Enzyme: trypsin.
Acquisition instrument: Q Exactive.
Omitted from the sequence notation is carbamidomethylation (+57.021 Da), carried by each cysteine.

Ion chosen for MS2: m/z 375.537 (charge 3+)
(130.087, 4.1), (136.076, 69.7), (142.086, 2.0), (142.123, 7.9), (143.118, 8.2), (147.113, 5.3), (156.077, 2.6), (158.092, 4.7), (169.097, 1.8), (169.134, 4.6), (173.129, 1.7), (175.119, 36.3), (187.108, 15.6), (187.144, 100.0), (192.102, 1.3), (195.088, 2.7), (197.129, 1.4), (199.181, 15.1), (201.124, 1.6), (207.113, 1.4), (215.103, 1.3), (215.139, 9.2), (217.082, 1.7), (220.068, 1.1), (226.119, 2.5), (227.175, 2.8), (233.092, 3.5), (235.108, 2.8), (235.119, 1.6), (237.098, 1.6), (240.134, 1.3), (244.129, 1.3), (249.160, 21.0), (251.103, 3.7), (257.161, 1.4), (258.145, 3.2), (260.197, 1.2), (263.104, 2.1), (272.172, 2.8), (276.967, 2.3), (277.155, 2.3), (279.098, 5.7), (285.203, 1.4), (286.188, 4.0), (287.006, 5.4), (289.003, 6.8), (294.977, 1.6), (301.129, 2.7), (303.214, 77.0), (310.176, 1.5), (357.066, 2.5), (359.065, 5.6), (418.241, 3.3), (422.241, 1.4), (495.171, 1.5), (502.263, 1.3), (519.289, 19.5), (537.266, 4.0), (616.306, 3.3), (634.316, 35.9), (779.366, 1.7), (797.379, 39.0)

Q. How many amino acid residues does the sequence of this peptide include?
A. Peptide length = 9 residues.

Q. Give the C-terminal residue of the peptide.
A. R (arginine).

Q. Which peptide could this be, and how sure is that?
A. TLIYDDTKR
Confidence in the match: 0.90
Alternatives: TLIYDTDKR (prob. 0.10)
Two adjacent residues could be the other way round.

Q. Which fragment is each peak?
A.
y1	175.119
y2	303.214
y4	519.289
y5	634.316
y6	797.379
b2	215.139
y1-NH3	158.092
y2-H2O	285.203
y2-NH3	286.188
y4-NH3	502.263
y5-H2O	616.306
y6-H2O	779.366
b2-H2O	197.129
a2	187.144
internal LI-CO	199.181
internal DT	217.082
internal LI	227.175
internal IY-CO	249.160
internal YD-CO	251.103
internal IY	277.155
internal YD	279.098
internal YDDT	495.171
immonium Y	136.076

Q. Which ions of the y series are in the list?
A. y1, y2, y4, y5 and y6.

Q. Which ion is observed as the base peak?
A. Assignment for m/z 187.144: a2, i.e. the first 2 residues (TL), charge 1+, minus CO.

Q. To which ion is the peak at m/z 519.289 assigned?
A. It is y4 at m/z 519.289: the last 4 residues (DTKR), charge 1+.